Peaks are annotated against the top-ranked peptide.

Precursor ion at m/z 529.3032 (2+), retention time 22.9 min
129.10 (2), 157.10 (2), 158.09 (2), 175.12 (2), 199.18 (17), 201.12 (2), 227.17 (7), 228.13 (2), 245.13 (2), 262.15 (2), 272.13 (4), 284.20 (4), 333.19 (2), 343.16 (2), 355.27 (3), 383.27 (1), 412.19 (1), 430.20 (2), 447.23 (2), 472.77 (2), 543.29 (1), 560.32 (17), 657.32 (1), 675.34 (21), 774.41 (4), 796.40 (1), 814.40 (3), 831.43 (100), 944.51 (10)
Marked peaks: y1 (175.12); y2 (262.15); y3 (333.19); y4 (447.23); y5 (560.32); y6 (675.34); y7 (774.41); y8 (831.43); y9 (944.51); y9 2+ (472.77); b2 (227.17); b3 (284.20); b4 (383.27); y1-NH3 (158.09); y2-NH3 (245.13); y4-NH3 (430.20); y5-NH3 (543.29); y6-H2O (657.32); y8-NH3 (814.40); a2 (199.18); a4 (355.27); internal-GV (157.10); internal-LN (228.13); internal-GVD (272.13); internal-DLN (343.16)
Rank 1: IIGVDLNASR
Reliability: confident, 99%
Modified residues: none
Monoisotopic mass: 1056.5928 Da

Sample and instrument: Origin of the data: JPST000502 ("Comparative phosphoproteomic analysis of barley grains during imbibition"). Cleavage enzyme: trypsin. Source instrument: TripleTOF 5600.